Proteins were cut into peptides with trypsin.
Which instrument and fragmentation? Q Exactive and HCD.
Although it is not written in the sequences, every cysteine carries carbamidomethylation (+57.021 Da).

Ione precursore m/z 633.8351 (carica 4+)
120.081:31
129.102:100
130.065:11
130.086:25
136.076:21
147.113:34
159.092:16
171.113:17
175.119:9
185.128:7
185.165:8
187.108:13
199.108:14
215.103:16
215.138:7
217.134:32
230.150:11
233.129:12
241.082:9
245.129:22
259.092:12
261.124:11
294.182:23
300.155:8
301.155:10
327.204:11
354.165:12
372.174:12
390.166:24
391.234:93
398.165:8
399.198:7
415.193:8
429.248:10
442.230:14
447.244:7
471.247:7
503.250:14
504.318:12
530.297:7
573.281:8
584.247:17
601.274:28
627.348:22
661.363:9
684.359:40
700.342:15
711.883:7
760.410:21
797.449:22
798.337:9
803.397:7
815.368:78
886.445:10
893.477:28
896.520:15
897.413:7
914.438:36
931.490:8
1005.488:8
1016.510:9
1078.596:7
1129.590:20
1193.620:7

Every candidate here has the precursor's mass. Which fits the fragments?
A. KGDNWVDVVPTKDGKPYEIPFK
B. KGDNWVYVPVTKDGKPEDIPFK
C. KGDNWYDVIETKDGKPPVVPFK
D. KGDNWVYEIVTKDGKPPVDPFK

A, that is, KGDNWVDVVPTKDGKPYEIPFK.

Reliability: 99%
Fragment ions: y1 at 147.113 | y2 at 294.182 | y3 at 391.234 | y4 at 504.318 | y7 at 893.477 | y7²⁺ at 447.244 | y9 at 1078.596 | y10 at 1193.620 | y11²⁺ at 661.363 | y12²⁺ at 711.883 | y13²⁺ at 760.410 | b3 at 301.155 | b4 at 415.193 | b5 at 601.274 | b6 at 700.342 | b7 at 815.368 | b8 at 914.438 | y1-H2O at 129.102 | y1-NH3 at 130.086 | b4-NH3 at 398.165 | b5-NH3 at 584.247 | b7-NH3 at 798.337 | b8-NH3 at 897.413 | a5 at 573.281 | a8 at 886.445 | PT-CO internal at 171.113 | VD-CO internal at 187.108 | PT internal at 199.108 | VD internal at 215.103 | PF-CO internal at 217.134 | TK internal at 230.150 | PY-CO internal at 233.129 | PF internal at 245.129 | PY internal at 261.124 | PTK internal at 327.204 | PYE internal at 390.166 | KDGK internal at 429.248 | PTKD internal at 442.230 | PYEI internal at 503.250 | PTKDGK internal at 627.348 | F immonium at 120.081 | Y immonium at 136.076 | W immonium at 159.092